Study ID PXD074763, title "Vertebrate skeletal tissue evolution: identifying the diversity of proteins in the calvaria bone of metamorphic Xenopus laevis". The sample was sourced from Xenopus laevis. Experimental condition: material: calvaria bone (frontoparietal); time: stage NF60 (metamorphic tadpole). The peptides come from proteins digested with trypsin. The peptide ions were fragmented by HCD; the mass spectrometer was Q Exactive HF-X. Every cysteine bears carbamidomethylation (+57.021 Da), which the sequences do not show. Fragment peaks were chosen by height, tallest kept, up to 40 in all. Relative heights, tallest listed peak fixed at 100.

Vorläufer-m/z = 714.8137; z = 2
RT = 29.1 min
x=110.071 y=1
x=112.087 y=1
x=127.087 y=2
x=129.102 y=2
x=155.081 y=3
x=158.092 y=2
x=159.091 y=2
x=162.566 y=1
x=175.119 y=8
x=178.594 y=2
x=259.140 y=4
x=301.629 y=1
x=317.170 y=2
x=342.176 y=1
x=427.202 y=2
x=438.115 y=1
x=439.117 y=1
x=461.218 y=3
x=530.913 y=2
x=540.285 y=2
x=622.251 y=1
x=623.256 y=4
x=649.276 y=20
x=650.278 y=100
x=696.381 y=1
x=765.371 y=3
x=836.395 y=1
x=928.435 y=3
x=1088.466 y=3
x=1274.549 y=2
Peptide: GPWCYTTDSSVR (prob. 0.90)
Chemical formula: C61H89N17O21S
Theoretical neutral mass: 1427.6140 Da
Share of listed intensity explained: 16%
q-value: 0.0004
Precursor neutral mass: 1427.613 Da
Stretches of unproven order: G1-P2, T6-V11
Fragment ions:
Imm-R-NH3	112.087
a2	127.087
b2	155.081
y1-NH3	158.092
Imm-W	159.091
y1	175.119
y7	765.371
y8	928.435
y9	1088.466
y10	1274.549